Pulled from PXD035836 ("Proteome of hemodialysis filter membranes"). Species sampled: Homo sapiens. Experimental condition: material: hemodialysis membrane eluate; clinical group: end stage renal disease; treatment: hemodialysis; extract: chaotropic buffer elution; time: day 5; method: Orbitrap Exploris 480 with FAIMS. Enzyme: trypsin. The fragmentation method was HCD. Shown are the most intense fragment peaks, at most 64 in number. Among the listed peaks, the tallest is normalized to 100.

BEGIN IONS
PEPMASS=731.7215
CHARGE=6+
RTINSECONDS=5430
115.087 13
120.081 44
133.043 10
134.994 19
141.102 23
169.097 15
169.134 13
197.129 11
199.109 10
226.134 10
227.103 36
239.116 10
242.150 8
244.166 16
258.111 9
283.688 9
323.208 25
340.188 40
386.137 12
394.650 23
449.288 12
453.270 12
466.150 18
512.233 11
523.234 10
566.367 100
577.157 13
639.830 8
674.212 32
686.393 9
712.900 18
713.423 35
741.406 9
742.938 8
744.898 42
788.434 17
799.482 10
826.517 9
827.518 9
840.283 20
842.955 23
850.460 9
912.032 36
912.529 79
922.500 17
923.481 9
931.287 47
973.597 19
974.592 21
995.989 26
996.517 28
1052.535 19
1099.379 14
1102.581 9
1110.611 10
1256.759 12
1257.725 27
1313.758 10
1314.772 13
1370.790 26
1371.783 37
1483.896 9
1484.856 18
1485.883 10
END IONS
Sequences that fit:
1. VVLHPDFNIQNYNHDIALVQLQEPVPLGPHVM[+15.9949]PVC[+57.0215]LPR 0.60
Observed mass: 4384.285 Da
Explained peaks:
- 120.081: imm F
- 133.043: imm C(cam)
- 449.288: b4
- 639.830: y11^2+
- 712.900: y13-64^2+
- 741.406: y6
- 744.898: y13^2+
- 842.955: y15^2+
- 995.989: b17^2+
- 1052.535: b18^2+